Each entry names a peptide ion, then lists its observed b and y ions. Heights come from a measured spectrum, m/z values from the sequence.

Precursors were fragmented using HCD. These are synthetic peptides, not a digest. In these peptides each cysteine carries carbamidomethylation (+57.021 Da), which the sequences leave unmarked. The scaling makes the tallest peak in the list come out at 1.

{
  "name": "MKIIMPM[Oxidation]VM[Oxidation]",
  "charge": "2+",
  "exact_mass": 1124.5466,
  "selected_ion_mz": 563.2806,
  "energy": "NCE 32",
  "mz": [166.053, 260.143, 265.122, 373.227, 486.311, 509.210, 617.351, 640.250, 861.440, 960.508],
  "intensity": [0.79, 0.21, 0.34, 0.28, 0.23, 1.00, 0.21, 0.24, 0.12, 0.09],
  "ion": ["y1", "b2", "y2", "b3", "b4", "y4", "b5", "y5", "b7", "b8"]
}

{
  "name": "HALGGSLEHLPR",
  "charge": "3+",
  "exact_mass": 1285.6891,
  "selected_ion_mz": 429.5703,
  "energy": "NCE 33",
  "mz": [175.119, 209.103, 261.661, 272.172, 318.677, 322.187, 326.182, 379.209, 382.724, 385.256, 426.240, 436.230, 451.728, 454.751, 483.262, 508.270, 522.315, 539.804, 575.322, 636.346, 651.357, 764.441, 765.389, 851.473, 908.495, 965.516],
  "intensity": [0.52, 0.81, 0.56, 0.97, 0.02, 0.10, 0.08, 0.06, 0.06, 0.74, 0.07, 0.13, 0.13, 0.11, 0.37, 0.06, 1.00, 0.21, 0.14, 0.14, 0.53, 0.10, 0.27, 0.07, 0.11, 0.50],
  "ion": ["y1", "b2", "y4++", "y2", "b7++", "b3", "y5++", "b4", "y6++", "y3", "y7++", "b5", "b9++", "y8++", "y9++", "b10++", "y4", "y10++", "y11++", "b7", "y5", "y6", "b8", "y7", "y8", "y9"]
}

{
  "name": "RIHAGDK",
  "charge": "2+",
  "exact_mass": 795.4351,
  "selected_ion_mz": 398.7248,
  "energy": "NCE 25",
  "mz": [147.113, 239.648, 262.140, 268.159, 270.192, 319.161, 325.672, 407.251, 478.288, 527.257, 535.310, 650.337],
  "intensity": [0.67, 0.03, 0.15, 0.17, 0.08, 0.20, 0.61, 0.34, 0.24, 0.04, 0.27, 1.00],
  "ion": ["y1", "b4++", "y2", "b5++", "b2", "y3", "b6++", "b3", "b4", "y5", "b5", "b6"]
}

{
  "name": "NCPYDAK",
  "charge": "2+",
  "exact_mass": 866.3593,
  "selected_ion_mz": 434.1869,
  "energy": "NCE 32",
  "mz": [147.113, 218.150, 275.081, 297.150, 333.177, 496.240, 593.293],
  "intensity": [1.00, 0.43, 0.14, 0.14, 0.26, 0.22, 0.91],
  "ion": ["y1", "y2", "b2", "y5++", "y3", "y4", "y5"]
}

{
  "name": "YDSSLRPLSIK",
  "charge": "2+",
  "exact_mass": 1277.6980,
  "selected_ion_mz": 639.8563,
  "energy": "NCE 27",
  "mz": [147.113, 260.197, 279.098, 347.229, 366.130, 457.295, 466.745, 500.811, 510.261, 557.366, 558.325, 566.803, 713.467, 722.347, 826.551, 913.583, 932.484, 1000.615, 1019.516, 1115.642, 1132.600],
  "intensity": [0.39, 0.11, 0.21, 0.11, 0.03, 0.02, 0.01, 1.00, 0.08, 0.16, 0.14, 0.04, 0.08, 0.16, 0.08, 0.08, 0.10, 0.24, 0.33, 0.13, 0.44],
  "ion": ["y1", "y2", "b2", "y3", "b3", "y8++", "b8++", "y9++", "b9++", "y5", "y10++", "b10++", "y6", "b6", "y7", "y8", "b8", "y9", "b9", "y10", "b10"]
}

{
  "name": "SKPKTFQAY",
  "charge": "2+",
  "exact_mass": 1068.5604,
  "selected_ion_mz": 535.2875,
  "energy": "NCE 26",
  "mz": [182.081, 216.134, 253.118, 313.187, 381.177, 409.232, 427.724, 441.282, 444.751, 491.771, 528.245, 542.330, 629.293, 689.398, 757.388, 817.457, 854.441],
  "intensity": [0.19, 0.44, 0.12, 0.01, 0.01, 0.02, 0.07, 0.01, 0.09, 0.01, 0.01, 0.01, 0.01, 0.01, 0.02, 0.12, 1.00],
  "ion": ["y1", "b2", "y2", "b3", "y3", "b7++", "y7++", "b4", "b8++", "y8++", "y4", "b5", "y5", "b6", "y6", "b7", "y7"]
}

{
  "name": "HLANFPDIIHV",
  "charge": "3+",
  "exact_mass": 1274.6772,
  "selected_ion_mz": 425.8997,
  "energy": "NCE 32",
  "mz": [251.150, 255.145, 322.187, 347.200, 368.229, 436.230, 583.299, 596.340, 693.393],
  "intensity": [0.81, 1.00, 0.23, 0.25, 0.18, 0.96, 0.25, 0.26, 0.27],
  "ion": ["b2", "y2", "b3", "y6++", "y3", "b4", "b5", "y5", "y6"]
}

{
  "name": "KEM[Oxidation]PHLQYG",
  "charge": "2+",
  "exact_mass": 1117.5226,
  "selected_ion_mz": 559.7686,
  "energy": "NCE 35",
  "mz": [239.103, 258.145, 320.150, 367.161, 376.692, 405.180, 440.721, 480.245, 502.233, 522.253, 617.304, 639.292, 714.357, 752.376, 880.435],
  "intensity": [0.73, 0.07, 0.46, 0.10, 0.35, 0.16, 1.00, 0.03, 0.02, 0.08, 0.08, 0.48, 0.14, 0.39, 0.13],
  "ion": ["y2", "b2", "b5++", "y3", "b6++", "b3", "b7++", "y4", "b4", "b8++", "y5", "b5", "y6", "b6", "b7"]
}

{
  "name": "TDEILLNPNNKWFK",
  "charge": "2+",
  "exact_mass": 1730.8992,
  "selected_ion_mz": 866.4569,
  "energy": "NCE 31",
  "mz": [147.113, 217.082, 294.181, 346.124, 459.209, 467.251, 480.261, 524.272, 572.293, 580.814, 608.355, 637.356, 685.377, 693.898, 722.398, 758.420, 799.420, 815.933, 836.441, 933.494, 1047.537, 1160.621, 1273.705, 1386.789, 1438.733, 1585.801],
  "intensity": [0.13, 0.32, 0.18, 1.00, 0.64, 0.03, 0.12, 0.03, 0.42, 0.04, 0.06, 0.10, 0.13, 0.07, 0.05, 0.08, 0.03, 0.01, 0.05, 0.87, 0.61, 0.41, 0.26, 0.03, 0.04, 0.02],
  "ion": ["y1", "b2", "y2", "b3", "b4", "y7++", "y3", "y8++", "b5", "y9++", "y4", "y10++", "b6", "y11++", "y5", "y12++", "b7", "y13++", "y6", "y7", "y8", "y9", "y10", "y11", "b12", "b13"]
}

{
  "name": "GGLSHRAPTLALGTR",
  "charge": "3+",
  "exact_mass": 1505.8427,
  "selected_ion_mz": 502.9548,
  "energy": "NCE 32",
  "mz": [115.050, 175.119, 223.640, 228.134, 259.158, 276.167, 304.667, 315.166, 333.188, 340.185, 388.712, 414.751, 439.236, 446.272, 452.225, 495.778, 517.309, 528.320, 531.296, 596.849, 608.326, 630.393, 640.365, 679.363, 696.907, 731.441, 828.494, 877.464, 899.531, 990.548, 1061.585],
  "intensity": [0.04, 0.20, 0.03, 0.14, 0.01, 0.07, 0.13, 0.06, 0.36, 0.16, 0.11, 0.07, 0.34, 0.47, 0.09, 0.19, 0.68, 0.23, 0.29, 0.55, 0.07, 0.22, 1.00, 0.11, 0.06, 0.09, 0.10, 0.05, 0.03, 0.02, 0.03],
  "ion": ["b2", "y1", "y4++", "b3", "y5++", "y2", "b6++", "b4", "y3", "b7++", "b8++", "y8++", "b9++", "y4", "b5", "b10++", "y5", "y10++", "b11++", "y11++", "b6", "y6", "y12++", "b7", "y13++", "y7", "y8", "b9", "y9", "b10", "b11"]
}